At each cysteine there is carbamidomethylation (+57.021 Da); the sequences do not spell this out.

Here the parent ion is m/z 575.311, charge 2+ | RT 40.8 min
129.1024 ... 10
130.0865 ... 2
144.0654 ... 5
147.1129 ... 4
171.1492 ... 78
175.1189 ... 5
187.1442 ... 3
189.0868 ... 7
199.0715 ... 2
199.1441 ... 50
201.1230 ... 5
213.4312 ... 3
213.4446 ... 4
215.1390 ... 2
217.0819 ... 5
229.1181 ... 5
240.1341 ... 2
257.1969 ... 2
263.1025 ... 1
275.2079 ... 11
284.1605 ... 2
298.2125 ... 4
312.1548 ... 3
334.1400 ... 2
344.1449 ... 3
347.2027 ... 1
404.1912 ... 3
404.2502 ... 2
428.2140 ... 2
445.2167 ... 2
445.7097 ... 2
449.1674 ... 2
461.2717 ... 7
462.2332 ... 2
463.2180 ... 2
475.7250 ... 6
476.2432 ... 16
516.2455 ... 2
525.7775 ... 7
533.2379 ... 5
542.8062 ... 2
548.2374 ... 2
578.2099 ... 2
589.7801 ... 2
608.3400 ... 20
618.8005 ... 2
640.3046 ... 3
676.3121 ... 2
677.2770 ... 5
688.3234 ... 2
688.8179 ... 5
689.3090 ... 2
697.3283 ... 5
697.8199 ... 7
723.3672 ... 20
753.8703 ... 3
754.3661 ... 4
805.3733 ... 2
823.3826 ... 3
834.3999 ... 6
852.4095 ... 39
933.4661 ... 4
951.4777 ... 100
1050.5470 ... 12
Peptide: VVVEDFGEKK (confidence 99%)
Monoisotopic mass: 1148.6077 Da | Bonds covered: 9 of 9 | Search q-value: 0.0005 | Neutral mass: 1148.607 Da | Stretches of unproven order: none
Fragment ions:
* 147.1129 = y1
* 275.2079 = y2
* 404.2502 = y3
* 461.2717 = y4
* 608.3400 = y5
* 723.3672 = y6
* 852.4095 = y7
* 951.4777 = y8
* 476.2432 = y8^2+
* 1050.5470 = y9
* 525.7775 = y9^2+
* 199.1441 = b2
* 298.2125 = b3
* 129.1024 = y1-H2O
* 130.0865 = y1-NH3
* 257.1969 = y2-H2O
* 834.3999 = y7-H2O
* 933.4661 = y8-H2O
* 171.1492 = a2
* 201.1230 = internal-VE-CO
* 229.1181 = internal-VE
* 263.1025 = internal-DF
* 334.1400 = internal-FGE
* 344.1449 = internal-VED
* 449.1674 = internal-EDFG
* 462.2332 = internal-FGEK

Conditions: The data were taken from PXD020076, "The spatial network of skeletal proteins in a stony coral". Sample from Stylophora pistillata. Sample conditions: material: skeleton (cleaned skeletal powder); treatment: BS3 cross-linking; extract: EDTA-soluble skeletal organic matrix. Digestion: trypsin. What were the spectra measured on? Q Exactive HF.